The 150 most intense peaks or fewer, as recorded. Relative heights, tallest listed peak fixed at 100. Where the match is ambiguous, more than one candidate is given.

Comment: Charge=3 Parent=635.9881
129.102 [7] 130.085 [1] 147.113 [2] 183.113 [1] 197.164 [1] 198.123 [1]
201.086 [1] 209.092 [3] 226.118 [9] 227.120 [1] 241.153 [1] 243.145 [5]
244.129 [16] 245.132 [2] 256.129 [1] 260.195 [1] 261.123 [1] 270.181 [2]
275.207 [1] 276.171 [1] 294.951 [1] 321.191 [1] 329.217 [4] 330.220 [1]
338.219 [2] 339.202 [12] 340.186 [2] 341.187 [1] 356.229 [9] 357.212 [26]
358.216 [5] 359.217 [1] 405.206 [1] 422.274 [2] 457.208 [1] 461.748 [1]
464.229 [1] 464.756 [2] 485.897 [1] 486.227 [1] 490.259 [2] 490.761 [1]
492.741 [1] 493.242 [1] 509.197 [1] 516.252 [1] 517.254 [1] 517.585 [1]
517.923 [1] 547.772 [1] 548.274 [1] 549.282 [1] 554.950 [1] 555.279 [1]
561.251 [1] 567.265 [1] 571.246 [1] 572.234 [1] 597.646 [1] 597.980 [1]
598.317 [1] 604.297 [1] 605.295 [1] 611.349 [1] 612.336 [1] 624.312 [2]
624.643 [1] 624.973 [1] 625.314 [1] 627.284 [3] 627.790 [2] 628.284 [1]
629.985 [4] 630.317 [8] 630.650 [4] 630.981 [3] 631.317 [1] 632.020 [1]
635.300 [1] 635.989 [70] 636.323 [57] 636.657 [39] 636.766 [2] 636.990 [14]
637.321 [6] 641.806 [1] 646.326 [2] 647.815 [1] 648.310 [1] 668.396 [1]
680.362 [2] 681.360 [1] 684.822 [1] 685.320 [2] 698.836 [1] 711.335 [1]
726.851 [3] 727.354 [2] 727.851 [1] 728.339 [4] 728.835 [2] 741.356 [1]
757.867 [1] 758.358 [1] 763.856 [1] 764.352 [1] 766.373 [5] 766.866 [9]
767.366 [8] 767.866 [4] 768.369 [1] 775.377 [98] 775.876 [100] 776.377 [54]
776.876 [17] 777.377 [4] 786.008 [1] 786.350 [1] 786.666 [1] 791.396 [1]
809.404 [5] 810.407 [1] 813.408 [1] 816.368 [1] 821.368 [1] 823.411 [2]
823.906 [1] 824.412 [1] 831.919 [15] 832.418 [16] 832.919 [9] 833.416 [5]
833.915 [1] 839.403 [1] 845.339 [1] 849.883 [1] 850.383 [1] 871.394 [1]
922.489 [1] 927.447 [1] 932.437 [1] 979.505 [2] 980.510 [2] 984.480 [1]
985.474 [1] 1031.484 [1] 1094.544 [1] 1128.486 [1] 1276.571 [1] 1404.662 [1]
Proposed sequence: N(+0.98)KIPGTSNNGLEEEFKK
Estimated confidence: 0.98
Alternative assignments: -
Modified residues: deamidation on N1; Formula: C82H132N22O30; Theoretical neutral mass: 1904.9480 Da; Precursor error: -2.9 ppm; Share of listed intensity explained: 88%; Source protein: Receptor-type tyrosine-protein phosphatase alpha (PTPRA, P18433); Residues: 523-539
Assignments:
y1-H2O 129.102
y1-NH3 130.085
y1 147.113
b2-H2O 226.118
b2-H2O+i 227.120
b2 244.129
b2+i 245.132
internal-PGT 256.129
y2 275.207
internal-FK 276.171
a3 329.217
a3+i 330.220
b3-H2O 339.202
b3-NH3 340.186
b3-NH3+i 341.187
b3 357.212
b3+i 358.216
b3+2i 359.217
y6^2 405.206
y3 422.274
y7^2 461.748
b9^2 464.229
y8^2 490.259
y8^2+i 490.761
b10^2 492.741
b10^2+i 493.242
y14^3 517.254
y15^3 554.950
y15^3+i 555.279
internal-PGTSNN 571.246
y16^3 597.646
y16^3+i 597.980
y16^3+2i 598.317
y10^2 604.297
b12-NH3^2 605.295
b6 612.336
prec-H2O^3 629.985
prec-NH3^3 630.317
prec-NH3^3+i 630.650
prec-NH3^3+2i 630.981
prec-NH3^3+3i 631.317
prec^3 635.989
prec^3+i 636.323
prec^3+2i 636.657
prec^3+3i 636.990
y11^2 647.815
y5 680.362
y5+i 681.360
y13^2 726.851
y13^2+i 727.354
y13^2+2i 727.851
y14-H2O^2 766.373
y14-NH3^2 766.866
y14-NH3^2+i 767.366
y14-NH3^2+2i 767.866
y14-NH3^2+3i 768.369
y14^2 775.377
y14^2+i 775.876
y14^2+2i 776.377
y14^2+3i 776.876
y6-H2O 791.396
y6 809.404
y6+i 810.407
b8 813.408
b15^2 816.368
y15-NH3^2 823.411
y15-NH3^2+i 823.906
y15-NH3^2+2i 824.412
y15^2 831.919
y15^2+i 832.418
y15^2+2i 832.919
y15^2+3i 833.416
y7 922.489
b9 927.447
y8 979.505
y8+i 980.510
b10 984.480

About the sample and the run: The sample was sourced from Homo sapiens. Fragmentation technique: HCD.